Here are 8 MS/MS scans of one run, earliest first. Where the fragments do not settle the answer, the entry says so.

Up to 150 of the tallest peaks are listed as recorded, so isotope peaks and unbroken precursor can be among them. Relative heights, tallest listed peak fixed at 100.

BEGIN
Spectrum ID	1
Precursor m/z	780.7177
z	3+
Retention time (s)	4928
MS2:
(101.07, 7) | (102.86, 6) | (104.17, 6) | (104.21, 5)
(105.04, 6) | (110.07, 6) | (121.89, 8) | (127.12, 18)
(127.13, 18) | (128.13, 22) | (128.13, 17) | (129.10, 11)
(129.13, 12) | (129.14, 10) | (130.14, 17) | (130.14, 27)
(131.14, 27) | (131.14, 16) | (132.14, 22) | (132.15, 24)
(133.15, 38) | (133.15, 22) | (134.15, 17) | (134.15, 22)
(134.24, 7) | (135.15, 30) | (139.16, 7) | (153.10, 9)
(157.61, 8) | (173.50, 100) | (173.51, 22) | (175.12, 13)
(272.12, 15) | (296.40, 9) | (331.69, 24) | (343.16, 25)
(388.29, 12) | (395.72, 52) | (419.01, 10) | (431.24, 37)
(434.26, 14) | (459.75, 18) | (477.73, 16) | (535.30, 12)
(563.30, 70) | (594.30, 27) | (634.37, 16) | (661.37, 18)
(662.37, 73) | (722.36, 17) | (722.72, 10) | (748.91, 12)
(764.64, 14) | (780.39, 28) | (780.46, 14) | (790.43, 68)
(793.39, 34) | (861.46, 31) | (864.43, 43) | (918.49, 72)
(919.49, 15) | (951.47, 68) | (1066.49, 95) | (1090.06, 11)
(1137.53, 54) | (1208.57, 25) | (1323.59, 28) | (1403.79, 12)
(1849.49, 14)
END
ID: [TMTpro]-EEVQAGVDAAN[Deamidated]SAAQQYQR
Confidence: 99%
Other contenders: none close
Formula: C91[13C]7H155N27[15N]2O37
Theoretical neutral mass: 2339.1314 Da
Explained intensity: 70%
Bond coverage: 16 of 18
Order not fixed by the main ion series: Q16-Q18
Labelled peaks: 1066.49 [y_9], 662.37 [b_3], 918.49 [b_6], 563.30 [b_2], 790.43 [b_4], 951.47 [y_8], 1137.53 [y_10], 864.43 [y_7], 133.15 [reporter ion], 793.39 [y_6], 861.46 [b_5], 135.15 [reporter ion], 1323.59 [y_12], 594.30 [y_4], 130.14 [reporter ion], 131.14 [reporter ion], 343.16 [AGVD internal], 1208.57 [y_11], 132.15 [reporter ion], 132.14 [reporter ion], 134.15 [reporter ion], 133.15 [reporter ion], 128.13 [reporter ion], 127.13 [reporter ion], 127.12 [reporter ion], 134.15 [reporter ion], 130.14 [reporter ion], 128.13 [reporter ion], 722.36 [y_5], 131.14 [reporter ion], 634.37 [a_3], 919.49 [b_6 isotope], 272.12 [GVD internal], 434.26 [b_1], 175.12 [y_1], 129.13 [reporter ion], 535.30 [a_2], 129.14 [reporter ion], 101.07 [immonium Q]

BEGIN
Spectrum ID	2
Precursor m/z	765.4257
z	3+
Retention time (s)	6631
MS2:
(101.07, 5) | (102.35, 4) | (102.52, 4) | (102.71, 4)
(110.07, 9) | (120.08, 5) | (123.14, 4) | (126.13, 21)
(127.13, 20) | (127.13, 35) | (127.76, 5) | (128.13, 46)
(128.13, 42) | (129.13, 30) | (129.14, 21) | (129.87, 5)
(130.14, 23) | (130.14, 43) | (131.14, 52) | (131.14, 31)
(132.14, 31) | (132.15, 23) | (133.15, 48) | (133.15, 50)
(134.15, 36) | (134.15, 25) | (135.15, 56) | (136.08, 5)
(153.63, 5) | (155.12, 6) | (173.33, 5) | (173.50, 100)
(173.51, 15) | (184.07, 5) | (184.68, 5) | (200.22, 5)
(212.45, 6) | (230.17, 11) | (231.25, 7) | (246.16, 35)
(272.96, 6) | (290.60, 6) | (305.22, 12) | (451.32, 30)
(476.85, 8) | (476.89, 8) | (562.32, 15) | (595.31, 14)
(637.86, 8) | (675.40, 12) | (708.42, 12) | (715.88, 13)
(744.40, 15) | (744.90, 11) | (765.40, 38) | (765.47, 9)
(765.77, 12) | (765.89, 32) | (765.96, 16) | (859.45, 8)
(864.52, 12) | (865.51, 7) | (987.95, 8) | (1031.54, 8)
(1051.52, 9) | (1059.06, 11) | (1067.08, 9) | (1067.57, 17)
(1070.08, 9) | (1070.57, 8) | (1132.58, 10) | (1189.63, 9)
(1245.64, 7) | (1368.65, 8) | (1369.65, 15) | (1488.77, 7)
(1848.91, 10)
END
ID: [TMTpro]-Q[Deamidated]RDELGQGLQGVEQK[TMTpro]
Confidence: 45%
Other contenders: [TMTpro]-QRDELGQ[Deamidated]GLQGVEQK[TMTpro] (prob. 25%)
These differ only in where the modification sits.
Labelled peaks, taking the likeliest candidate: 135.15 [reporter ion], 131.14 [reporter ion], 133.15 [reporter ion], 133.15 [reporter ion], 128.13 [reporter ion], 130.14 [reporter ion], 128.13 [reporter ion], 134.15 [reporter ion], 127.13 [reporter ion], 131.14 [reporter ion], 132.14 [reporter ion], 451.32 [y_1], 129.13 [reporter ion], 134.15 [reporter ion], 132.15 [reporter ion], 130.14 [reporter ion], 129.14 [reporter ion], 126.13 [reporter ion], 127.13 [reporter ion], 744.40 [b_11^2+], 595.31 [b_8^2+], 715.88 [b_10^2+], 305.22 [intact tag], 708.42 [y_3], 864.52 [y_5], 744.90 [b_11^2+ isotope], 1132.58 [b_7], 1189.63 [b_8], 101.07 [immonium Q]

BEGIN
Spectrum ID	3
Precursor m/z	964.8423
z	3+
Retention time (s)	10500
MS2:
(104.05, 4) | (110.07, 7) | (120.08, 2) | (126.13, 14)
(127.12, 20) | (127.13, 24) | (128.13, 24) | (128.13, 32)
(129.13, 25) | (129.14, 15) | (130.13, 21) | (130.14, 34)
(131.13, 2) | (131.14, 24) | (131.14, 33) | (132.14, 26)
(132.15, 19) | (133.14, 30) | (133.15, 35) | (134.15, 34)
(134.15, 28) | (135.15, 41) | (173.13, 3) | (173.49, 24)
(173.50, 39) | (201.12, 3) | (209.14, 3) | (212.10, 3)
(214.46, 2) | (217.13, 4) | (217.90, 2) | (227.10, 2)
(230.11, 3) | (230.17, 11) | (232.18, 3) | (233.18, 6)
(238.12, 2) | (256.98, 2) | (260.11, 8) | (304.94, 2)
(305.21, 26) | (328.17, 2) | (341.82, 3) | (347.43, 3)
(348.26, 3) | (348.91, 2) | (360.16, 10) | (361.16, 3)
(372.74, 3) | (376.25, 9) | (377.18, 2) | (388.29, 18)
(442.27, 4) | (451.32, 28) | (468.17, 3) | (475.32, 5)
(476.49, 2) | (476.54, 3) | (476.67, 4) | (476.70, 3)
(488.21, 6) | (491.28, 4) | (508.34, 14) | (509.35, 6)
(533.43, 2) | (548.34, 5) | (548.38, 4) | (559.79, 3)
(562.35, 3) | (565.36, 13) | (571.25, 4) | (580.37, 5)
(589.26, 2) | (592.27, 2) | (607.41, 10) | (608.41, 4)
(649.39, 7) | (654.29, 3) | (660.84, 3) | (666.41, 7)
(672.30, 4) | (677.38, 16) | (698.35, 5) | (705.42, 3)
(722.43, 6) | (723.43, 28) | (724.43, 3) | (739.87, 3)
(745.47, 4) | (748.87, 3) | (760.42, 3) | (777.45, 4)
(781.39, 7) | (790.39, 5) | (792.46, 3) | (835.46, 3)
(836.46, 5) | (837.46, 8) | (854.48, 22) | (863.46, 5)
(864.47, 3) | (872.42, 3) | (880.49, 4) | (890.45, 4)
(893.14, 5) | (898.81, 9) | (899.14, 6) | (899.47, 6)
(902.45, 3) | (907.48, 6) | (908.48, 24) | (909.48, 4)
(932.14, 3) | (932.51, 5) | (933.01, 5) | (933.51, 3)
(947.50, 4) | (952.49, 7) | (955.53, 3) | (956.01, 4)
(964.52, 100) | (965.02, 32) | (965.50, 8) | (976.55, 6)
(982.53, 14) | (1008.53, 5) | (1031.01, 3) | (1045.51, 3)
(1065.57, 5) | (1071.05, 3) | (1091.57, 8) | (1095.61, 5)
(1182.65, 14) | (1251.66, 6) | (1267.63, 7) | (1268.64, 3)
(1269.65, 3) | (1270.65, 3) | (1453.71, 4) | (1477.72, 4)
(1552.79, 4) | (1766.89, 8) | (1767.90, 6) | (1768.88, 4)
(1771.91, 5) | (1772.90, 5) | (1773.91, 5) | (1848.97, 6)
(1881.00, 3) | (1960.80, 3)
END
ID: MQTDK[TMTpro]PFDQTTISLQMGTNK[TMTpro]
Confidence: 99%
Other contenders: none close
Formula: C112[13C]14H208N28[15N]4O40S2
Theoretical neutral mass: 2891.5018 Da
Explained intensity: 56%
Bond coverage: 13 of 19
Order not fixed by the main ion series: M1-Q2, T3-K5, P6-D8, T11-I12
Labelled peaks: 135.15 [reporter ion], 133.15 [reporter ion], 130.14 [reporter ion], 134.15 [reporter ion], 131.14 [reporter ion], 128.13 [reporter ion], 133.14 [reporter ion], 451.32 [y_1], 134.15 [reporter ion], 723.43 [y_4], 132.14 [reporter ion], 305.21 [intact tag], 129.13 [reporter ion], 128.13 [reporter ion], 908.48 [b_5], 127.13 [reporter ion], 131.14 [reporter ion], 854.48 [y_5], 130.13 [reporter ion], 127.12 [reporter ion], 132.15 [reporter ion], 129.14 [reporter ion], 1182.65 [y_8], 126.13 [reporter ion], 982.53 [y_6], 565.36 [y_2], 360.16 [PFD internal], 260.11 [b_2], 1267.63 [b_8], 649.39 [y_3-NH3], 666.41 [y_3], 488.21 [PFDQ internal], 790.39 [b_11-H2O^2+], 548.34 [y_2-NH3], 698.35 [b_9^2+], 1095.61 [y_7], 836.46 [y_5-H2O], 880.49 [a_5], 777.45 [QTDK[TMTpro] internal], 890.45 [b_13-H2O^2+], 104.05 [immonium M], 909.48 [b_5 isotope], 1269.65 [b_8 2nd isotope], 739.87 [b_10-H2O^2+], 748.87 [b_10^2+], 361.16 [PFD internal isotope], 705.42 [y_4-H2O], 1268.64 [b_8 isotope], 792.46 [DK[TMTpro]PF internal], 1270.65 [b_8 3rd isotope], 724.43 [y_4 isotope], 120.08 [immonium F], 589.26 [PFDQT internal], 131.13 [reporter ion]

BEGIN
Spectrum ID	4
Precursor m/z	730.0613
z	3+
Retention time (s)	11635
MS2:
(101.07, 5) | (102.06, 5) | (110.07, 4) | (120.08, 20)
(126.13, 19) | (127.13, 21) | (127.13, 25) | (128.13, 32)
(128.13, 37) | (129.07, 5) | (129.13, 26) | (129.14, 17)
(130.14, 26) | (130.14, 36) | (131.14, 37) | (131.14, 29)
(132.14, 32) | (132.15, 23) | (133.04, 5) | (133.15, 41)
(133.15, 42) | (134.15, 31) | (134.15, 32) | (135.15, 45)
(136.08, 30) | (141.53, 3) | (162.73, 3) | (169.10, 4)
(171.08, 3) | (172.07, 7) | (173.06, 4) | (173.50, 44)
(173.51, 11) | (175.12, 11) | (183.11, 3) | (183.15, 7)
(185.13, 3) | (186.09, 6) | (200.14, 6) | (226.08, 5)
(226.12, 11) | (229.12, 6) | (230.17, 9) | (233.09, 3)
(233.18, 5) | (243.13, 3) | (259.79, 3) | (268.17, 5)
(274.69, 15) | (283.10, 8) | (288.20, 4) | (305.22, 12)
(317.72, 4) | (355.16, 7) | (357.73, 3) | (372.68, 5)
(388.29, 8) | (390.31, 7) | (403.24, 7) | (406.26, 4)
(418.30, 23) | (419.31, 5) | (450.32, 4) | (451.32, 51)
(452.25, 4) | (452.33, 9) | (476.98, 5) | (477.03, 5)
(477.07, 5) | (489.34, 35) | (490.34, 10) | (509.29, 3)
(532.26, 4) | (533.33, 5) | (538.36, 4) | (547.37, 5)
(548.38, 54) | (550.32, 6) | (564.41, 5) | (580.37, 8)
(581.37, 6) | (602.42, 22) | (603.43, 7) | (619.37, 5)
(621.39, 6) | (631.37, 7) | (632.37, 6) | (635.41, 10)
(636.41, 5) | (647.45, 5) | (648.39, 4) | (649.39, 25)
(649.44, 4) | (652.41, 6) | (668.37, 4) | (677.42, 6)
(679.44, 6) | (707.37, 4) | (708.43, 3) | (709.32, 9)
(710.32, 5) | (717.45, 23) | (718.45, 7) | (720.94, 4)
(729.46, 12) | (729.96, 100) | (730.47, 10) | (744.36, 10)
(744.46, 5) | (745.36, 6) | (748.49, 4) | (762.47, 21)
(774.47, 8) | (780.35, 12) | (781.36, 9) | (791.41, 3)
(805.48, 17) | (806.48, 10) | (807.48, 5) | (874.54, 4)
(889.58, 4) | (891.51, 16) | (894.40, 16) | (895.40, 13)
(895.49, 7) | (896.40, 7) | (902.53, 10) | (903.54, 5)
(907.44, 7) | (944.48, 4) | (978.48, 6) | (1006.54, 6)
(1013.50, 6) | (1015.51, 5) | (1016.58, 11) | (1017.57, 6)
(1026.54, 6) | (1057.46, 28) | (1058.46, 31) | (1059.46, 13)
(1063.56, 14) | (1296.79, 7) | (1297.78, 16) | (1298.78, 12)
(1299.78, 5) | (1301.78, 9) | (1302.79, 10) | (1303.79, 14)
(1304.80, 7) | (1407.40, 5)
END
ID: [TMTpro]-TGSVLEN[Deamidated]GVSDFEPK[TMTpro]
Confidence: 90%
Other contenders: none close
Formula: C84[13C]14H156N18[15N]4O33
Theoretical neutral mass: 2187.1556 Da
Explained intensity: 46%
Bond coverage: 11 of 14
Order not fixed by the main ion series: G2-S3, S10-F12
Labelled peaks: 548.38 [y_2], 451.32 [y_1], 135.15 [reporter ion], 133.15 [reporter ion], 133.15 [reporter ion], 131.14 [reporter ion], 128.13 [reporter ion], 130.14 [reporter ion], 128.13 [reporter ion], 134.15 [reporter ion], 132.14 [reporter ion], 134.15 [reporter ion], 131.14 [reporter ion], 130.14 [reporter ion], 129.13 [reporter ion], 127.13 [reporter ion], 649.39 [b_4], 132.15 [reporter ion], 127.13 [reporter ion], 762.47 [b_5], 120.08 [immonium F], 126.13 [reporter ion], 129.14 [reporter ion], 891.51 [b_6], 274.69 [y_2^2+], 1063.56 [b_8], 305.22 [intact tag], 806.48 [y_4-H2O], 452.33 [y_1 isotope], 631.37 [b_4-H2O], 677.42 [y_3], 550.32 [b_3], 621.39 [a_4], 1026.54 [y_6], 1006.54 [b_7], 632.37 [b_4-H2O isotope], 807.48 [y_4-H2O isotope], 102.06 [immonium E], 744.46 [b_5-H2O], 406.26 [b_1]

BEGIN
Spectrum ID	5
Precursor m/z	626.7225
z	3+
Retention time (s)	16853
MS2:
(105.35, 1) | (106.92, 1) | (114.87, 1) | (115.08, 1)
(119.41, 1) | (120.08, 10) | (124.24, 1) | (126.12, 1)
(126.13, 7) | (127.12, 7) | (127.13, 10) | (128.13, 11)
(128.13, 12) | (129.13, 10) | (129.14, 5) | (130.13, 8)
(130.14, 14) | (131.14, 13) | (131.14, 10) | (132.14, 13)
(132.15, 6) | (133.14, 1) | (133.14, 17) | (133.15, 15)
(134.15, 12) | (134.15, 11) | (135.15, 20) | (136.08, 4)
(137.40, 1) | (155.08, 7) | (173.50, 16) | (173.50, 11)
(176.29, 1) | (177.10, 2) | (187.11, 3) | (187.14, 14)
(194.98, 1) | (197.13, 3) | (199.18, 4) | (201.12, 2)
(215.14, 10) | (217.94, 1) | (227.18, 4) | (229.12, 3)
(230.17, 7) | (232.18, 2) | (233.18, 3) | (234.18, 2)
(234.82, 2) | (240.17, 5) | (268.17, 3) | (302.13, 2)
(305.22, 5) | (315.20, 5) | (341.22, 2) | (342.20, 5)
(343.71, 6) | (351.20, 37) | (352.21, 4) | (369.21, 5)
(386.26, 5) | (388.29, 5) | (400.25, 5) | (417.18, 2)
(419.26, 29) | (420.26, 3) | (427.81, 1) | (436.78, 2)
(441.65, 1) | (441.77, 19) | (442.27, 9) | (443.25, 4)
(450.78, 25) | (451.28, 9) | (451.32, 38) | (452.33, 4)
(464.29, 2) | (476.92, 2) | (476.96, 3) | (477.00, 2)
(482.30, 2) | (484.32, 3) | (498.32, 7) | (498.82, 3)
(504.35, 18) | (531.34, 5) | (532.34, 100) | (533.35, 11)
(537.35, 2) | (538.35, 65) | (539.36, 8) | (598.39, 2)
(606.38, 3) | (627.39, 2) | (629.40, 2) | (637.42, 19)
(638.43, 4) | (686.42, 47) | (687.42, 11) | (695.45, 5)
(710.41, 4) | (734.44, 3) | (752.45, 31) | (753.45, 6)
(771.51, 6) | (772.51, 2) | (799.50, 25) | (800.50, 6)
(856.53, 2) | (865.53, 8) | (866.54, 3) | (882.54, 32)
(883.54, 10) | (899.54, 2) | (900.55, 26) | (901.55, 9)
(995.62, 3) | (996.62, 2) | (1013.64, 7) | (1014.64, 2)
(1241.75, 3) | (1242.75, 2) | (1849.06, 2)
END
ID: [TMTpro]-NIPGITLLN[Deamidated]VSK[TMTpro]
Confidence: 99%
Other contenders: none close
Formula: C73[13C]14H150N16[15N]4O24
Theoretical neutral mass: 1877.1483 Da
Explained intensity: 76%
Bond coverage: 11 of 11
Order not fixed by the main ion series: none
Labelled peaks: 532.34 [b_2], 538.35 [y_2], 686.42 [b_4], 451.32 [y_1], 882.54 [b_6-H2O], 752.45 [y_4], 419.26 [b_1], 900.55 [b_6], 799.50 [b_5], 135.15 [reporter ion], 637.42 [y_3], 504.35 [a_2], 133.14 [reporter ion], 133.15 [reporter ion], 130.14 [reporter ion], 187.14 [IT-CO internal], 132.14 [reporter ion], 131.14 [reporter ion], 128.13 [reporter ion], 134.15 [reporter ion], 128.13 [reporter ion], 134.15 [reporter ion], 533.35 [b_2 isotope], 687.42 [b_4 isotope], 131.14 [reporter ion], 883.54 [b_6-H2O isotope], 127.13 [reporter ion], 215.14 [IT internal], 129.13 [reporter ion], 901.55 [b_6 isotope], 539.36 [y_2 isotope], 130.13 [reporter ion], 865.53 [y_5], 126.13 [reporter ion], 1013.64 [b_7], 127.12 [reporter ion], 155.08 [PG internal], 132.15 [reporter ion], 771.51 [a_5], 800.50 [b_5 isotope], 753.45 [y_4 isotope], 129.14 [reporter ion], 369.21 [PGIT internal], 305.22 [intact tag], 342.20 [LLN[Deamidated] internal], 443.25 [TLLN[Deamidated] internal], 638.43 [y_3 isotope], 199.18 [LL-CO internal], 452.33 [y_1 isotope], 227.18 [LL internal], 995.62 [b_7-H2O], 187.11 [VS internal], 268.17 [IPG internal], 866.54 [y_5 isotope], 1241.75 [b_9], 197.13 [IT-H2O internal], 229.12 [LN[Deamidated] internal], 420.26 [b_1 isotope], 734.44 [y_4-H2O], 1014.64 [b_7 isotope], 772.51 [a_5 isotope], 201.12 [LN[Deamidated]-CO internal], 1242.75 [b_9 isotope], 482.30 [PGITL internal], 629.40 [b_3], 302.13 [N[Deamidated]VS internal], 996.62 [b_7-H2O isotope], 133.14 [reporter ion], 126.12 [reporter ion]

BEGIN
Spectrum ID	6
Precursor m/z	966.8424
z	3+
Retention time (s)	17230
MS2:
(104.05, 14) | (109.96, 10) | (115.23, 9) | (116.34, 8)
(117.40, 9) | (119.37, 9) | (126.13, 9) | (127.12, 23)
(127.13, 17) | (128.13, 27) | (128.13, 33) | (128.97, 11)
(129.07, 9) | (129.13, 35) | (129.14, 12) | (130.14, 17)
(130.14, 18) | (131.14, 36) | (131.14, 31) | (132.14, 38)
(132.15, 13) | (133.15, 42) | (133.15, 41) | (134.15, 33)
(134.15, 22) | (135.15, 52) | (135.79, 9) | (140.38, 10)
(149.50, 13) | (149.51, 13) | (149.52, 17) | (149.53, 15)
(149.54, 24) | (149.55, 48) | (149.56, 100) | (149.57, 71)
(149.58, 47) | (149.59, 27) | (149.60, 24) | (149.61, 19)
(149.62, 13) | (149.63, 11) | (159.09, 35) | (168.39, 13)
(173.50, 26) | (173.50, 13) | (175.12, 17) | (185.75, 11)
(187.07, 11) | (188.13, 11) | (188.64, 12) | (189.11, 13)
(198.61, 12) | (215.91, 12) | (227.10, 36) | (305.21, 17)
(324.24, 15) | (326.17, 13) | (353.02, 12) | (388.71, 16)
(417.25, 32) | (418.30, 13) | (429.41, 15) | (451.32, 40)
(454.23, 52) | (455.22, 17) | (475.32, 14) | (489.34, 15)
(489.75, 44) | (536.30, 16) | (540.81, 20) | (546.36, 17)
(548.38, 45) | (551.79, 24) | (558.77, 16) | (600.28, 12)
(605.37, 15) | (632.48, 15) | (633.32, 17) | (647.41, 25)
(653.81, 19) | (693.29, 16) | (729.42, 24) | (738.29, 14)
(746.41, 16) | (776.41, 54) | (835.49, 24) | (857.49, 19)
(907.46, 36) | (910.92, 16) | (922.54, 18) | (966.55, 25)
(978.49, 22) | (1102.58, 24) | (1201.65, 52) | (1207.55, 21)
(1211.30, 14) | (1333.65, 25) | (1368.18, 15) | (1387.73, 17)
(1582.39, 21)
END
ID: [TMTpro]-ALGTPNN[Deamidated]EVWPEVESLQDYK[TMTpro]
Confidence: 40%
Other contenders: [TMTpro]-ALGTPN[Deamidated]NEVWPEVESLQDYK[TMTpro] (prob. 35%)
These differ only in where the modification sits.
Labelled peaks, taking the likeliest candidate: 1201.65 [b_9], 135.15 [reporter ion], 133.15 [reporter ion], 133.15 [reporter ion], 451.32 [y_1], 132.14 [reporter ion], 131.14 [reporter ion], 159.09 [immonium W], 129.13 [reporter ion], 128.13 [reporter ion], 134.15 [reporter ion], 131.14 [reporter ion], 128.13 [reporter ion], 647.41 [b_4], 1102.58 [b_8], 729.42 [y_3], 127.12 [reporter ion], 134.15 [reporter ion], 857.49 [y_4], 130.14 [reporter ion], 127.13 [reporter ion], 130.14 [reporter ion], 1387.73 [b_10], 305.21 [intact tag], 546.36 [b_3], 489.34 [b_2], 132.15 [reporter ion], 129.14 [reporter ion], 126.13 [reporter ion]

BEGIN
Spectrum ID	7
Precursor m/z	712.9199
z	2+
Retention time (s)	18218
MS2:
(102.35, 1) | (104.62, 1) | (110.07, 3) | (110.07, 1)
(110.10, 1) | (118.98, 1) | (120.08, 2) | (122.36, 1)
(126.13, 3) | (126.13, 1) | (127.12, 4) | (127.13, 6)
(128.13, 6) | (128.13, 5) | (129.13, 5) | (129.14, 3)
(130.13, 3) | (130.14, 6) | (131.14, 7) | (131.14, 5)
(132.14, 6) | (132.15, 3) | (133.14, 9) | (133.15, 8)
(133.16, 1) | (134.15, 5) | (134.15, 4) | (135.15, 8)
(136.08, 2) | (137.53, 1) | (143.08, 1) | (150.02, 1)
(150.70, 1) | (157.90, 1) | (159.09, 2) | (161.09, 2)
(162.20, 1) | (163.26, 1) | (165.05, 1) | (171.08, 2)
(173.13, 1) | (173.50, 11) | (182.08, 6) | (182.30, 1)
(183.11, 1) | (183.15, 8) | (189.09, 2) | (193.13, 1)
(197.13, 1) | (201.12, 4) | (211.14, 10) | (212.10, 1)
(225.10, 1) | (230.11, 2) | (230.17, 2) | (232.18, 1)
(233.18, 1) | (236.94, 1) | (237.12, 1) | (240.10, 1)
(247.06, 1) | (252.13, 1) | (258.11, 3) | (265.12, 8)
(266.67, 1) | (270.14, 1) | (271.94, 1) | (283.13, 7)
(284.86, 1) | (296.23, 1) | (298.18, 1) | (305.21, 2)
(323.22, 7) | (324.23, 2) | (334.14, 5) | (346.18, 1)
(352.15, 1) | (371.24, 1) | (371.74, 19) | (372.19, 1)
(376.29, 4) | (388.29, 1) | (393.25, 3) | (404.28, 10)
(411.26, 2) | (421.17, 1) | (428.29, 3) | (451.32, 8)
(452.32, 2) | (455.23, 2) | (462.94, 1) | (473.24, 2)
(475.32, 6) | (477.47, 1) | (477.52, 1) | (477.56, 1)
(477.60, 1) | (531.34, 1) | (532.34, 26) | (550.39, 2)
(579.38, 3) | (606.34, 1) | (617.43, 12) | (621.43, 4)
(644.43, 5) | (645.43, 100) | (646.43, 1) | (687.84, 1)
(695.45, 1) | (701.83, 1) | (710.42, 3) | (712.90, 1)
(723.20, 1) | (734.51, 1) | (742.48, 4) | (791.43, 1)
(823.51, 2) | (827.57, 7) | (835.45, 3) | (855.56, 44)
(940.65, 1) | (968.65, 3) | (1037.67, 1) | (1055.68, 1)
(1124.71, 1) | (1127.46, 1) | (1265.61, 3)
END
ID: [TMTpro]-VAGLPLISSTY
Confidence: 99%
Other contenders: none close
Formula: C60[13C]7H110N12[15N]2O19
Theoretical neutral mass: 1423.8247 Da
Explained intensity: 72%
Bond coverage: 10 of 10
Order not fixed by the main ion series: none
Labelled peaks: 645.43 [b_4], 855.56 [b_6], 532.34 [b_3], 617.43 [a_4], 211.14 [LP internal], 404.28 [b_1], 133.14 [reporter ion], 183.15 [LP-CO internal], 265.12 [y_2-H2O], 135.15 [reporter ion], 133.15 [reporter ion], 827.57 [a_6], 283.13 [y_2], 131.14 [reporter ion], 130.14 [reporter ion], 182.08 [y_1], 132.14 [reporter ion], 475.32 [b_2], 128.13 [reporter ion], 127.13 [reporter ion], 128.13 [reporter ion], 134.15 [reporter ion], 131.14 [reporter ion], 129.13 [reporter ion], 742.48 [b_5], 134.15 [reporter ion], 127.12 [reporter ion], 376.29 [a_1], 201.12 [IS internal], 132.15 [reporter ion], 968.65 [b_7], 130.13 [reporter ion], 126.13 [reporter ion], 129.14 [reporter ion], 189.09 [ST internal], 305.21 [intact tag], 171.08 [ST-H2O internal], 161.09 [ST-CO internal], 136.08 [immonium Y], 324.23 [LPL internal], 411.26 [PLIS internal], 183.11 [IS-H2O internal], 352.15 [y_3-H2O], 1055.68 [b_8], 940.65 [a_7], 133.16 [reporter ion], 1037.67 [b_8-H2O], 173.13 [IS-CO internal], 1124.71 [b_9-H2O], 646.43 [b_4 isotope], 126.13 [reporter ion]

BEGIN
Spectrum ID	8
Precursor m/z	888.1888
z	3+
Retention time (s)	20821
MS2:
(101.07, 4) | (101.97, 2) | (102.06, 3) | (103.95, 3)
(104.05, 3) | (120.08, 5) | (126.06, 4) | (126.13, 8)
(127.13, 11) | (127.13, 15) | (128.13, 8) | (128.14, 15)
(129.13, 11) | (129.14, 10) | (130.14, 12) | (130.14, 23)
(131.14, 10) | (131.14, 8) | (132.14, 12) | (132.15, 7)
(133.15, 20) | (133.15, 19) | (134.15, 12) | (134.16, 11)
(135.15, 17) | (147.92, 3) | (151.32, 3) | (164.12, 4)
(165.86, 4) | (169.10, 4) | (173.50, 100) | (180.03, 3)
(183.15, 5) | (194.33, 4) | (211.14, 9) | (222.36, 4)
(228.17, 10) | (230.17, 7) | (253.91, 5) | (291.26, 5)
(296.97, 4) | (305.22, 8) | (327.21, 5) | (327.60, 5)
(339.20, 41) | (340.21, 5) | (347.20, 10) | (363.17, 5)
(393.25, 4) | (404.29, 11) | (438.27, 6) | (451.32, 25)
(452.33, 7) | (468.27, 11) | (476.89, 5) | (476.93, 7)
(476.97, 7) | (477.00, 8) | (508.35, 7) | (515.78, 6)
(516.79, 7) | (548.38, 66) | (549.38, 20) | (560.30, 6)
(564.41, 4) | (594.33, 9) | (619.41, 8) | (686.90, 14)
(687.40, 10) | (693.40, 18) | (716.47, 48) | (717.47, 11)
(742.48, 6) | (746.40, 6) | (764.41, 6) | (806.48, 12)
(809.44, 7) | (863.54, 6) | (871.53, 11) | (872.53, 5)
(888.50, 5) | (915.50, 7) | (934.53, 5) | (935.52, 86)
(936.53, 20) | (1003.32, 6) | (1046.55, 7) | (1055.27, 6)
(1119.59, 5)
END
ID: [TMTpro]-AM[Oxidation]AVLEPLQVVITNFPAPK[TMTpro]
Confidence: 99%
Other contenders: none close
Formula: C111[13C]14H206N24[15N]4O32S
Theoretical neutral mass: 2661.5425 Da
Explained intensity: 67%
Bond coverage: 9 of 18
Order not fixed by the main ion series: A1-A3, P7-N14
Labelled peaks: 935.52 [b_6], 548.38 [y_2], 716.47 [y_4], 339.20 [PLQ internal], 451.32 [y_1], 130.14 [reporter ion], 133.15 [reporter ion], 936.53 [b_6 isotope], 549.38 [y_2 isotope], 133.15 [reporter ion], 693.40 [b_4], 135.15 [reporter ion], 127.13 [reporter ion], 128.14 [reporter ion], 132.14 [reporter ion], 130.14 [reporter ion], 134.15 [reporter ion], 806.48 [b_5], 717.47 [y_4 isotope], 129.13 [reporter ion], 871.53 [b_6-CH4SO], 127.13 [reporter ion], 134.16 [reporter ion], 129.14 [reporter ion], 131.14 [reporter ion], 211.14 [PL internal], 594.33 [b_3], 619.41 [y_3], 131.14 [reporter ion], 305.22 [intact tag], 128.13 [reporter ion], 126.13 [reporter ion], 452.33 [y_1 isotope], 132.15 [reporter ion], 438.27 [PLQV internal], 863.54 [y_5], 742.48 [b_5-CH4SO], 340.21 [PLQ internal isotope], 872.53 [b_6-CH4SO isotope], 363.17 [TNF internal], 120.08 [immonium F], 327.21 [QVV internal], 183.15 [PL-CO internal], 169.10 [PA internal], 101.07 [immonium Q], 102.06 [immonium E], 104.05 [immonium M]

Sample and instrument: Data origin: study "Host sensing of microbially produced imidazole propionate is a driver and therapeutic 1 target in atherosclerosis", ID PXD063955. This sample is of Mus musculus origin. The protease here was trypsin. Which instrument and fragmentation? Orbitrap Fusion and HCD.